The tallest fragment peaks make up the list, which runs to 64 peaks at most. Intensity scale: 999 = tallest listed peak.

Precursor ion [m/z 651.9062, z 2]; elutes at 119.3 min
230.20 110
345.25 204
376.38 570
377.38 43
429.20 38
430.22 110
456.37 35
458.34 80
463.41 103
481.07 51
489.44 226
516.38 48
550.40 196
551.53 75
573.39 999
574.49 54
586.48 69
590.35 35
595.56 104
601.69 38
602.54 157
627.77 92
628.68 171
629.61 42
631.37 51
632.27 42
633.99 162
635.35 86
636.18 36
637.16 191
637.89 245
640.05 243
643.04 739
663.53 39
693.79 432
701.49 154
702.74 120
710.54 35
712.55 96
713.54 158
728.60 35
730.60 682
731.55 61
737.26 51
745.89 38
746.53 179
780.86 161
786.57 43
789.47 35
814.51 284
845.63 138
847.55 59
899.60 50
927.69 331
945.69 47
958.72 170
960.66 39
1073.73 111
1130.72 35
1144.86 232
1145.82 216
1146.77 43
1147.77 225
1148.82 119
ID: [TMT6plex]-DLDQLIK[TMT6plex] (secure)
Modifications: a TMT 6/10/11-plex tag on the N-terminus and a TMT 6/10/11-plex tag on K7
Formula: C53[13C]8H105N11[15N]2O17
Calculated mass: 1301.7960 Da
Error: +1.4 ppm
Share of listed intensity explained: 53%
Observed mass: 1301.798 Da
Residues whose order the peaks leave open: none
What each peak is:
mz,ion
345.25,b1
376.38,y1
377.38,y1 isotope
458.34,b2
489.44,y2
573.39,b3
574.49,b3 isotope
602.54,y3
643.04,p-H2O 2+
701.49,b4
712.55,y4-H2O
713.54,y4-NH3
730.60,y4
731.55,y4 isotope
786.57,a5
814.51,b5
845.63,y5
899.60,a6
927.69,b6
958.72,y6

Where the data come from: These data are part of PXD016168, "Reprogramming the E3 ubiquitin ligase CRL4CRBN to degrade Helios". The material is from Homo sapiens. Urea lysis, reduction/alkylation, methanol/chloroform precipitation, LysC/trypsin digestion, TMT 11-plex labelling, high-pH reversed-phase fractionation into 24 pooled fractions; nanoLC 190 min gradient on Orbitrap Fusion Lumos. Sample details: run type: fraction series; strain: Jurkat; material: cells; health: T-cell acute lymphoblastic leukemia cell line; time: 4 hours; tmt channels: vehicle (DMSO) x3, ALV1 1 µM, ALV2 1 µM; fraction: 20. Proteolysis: trypsin. Note that the data were acquired on Orbitrap Fusion Lumos with CID fragmentation. Fragments were measured at unit resolution, so match them within 0.5 m/z.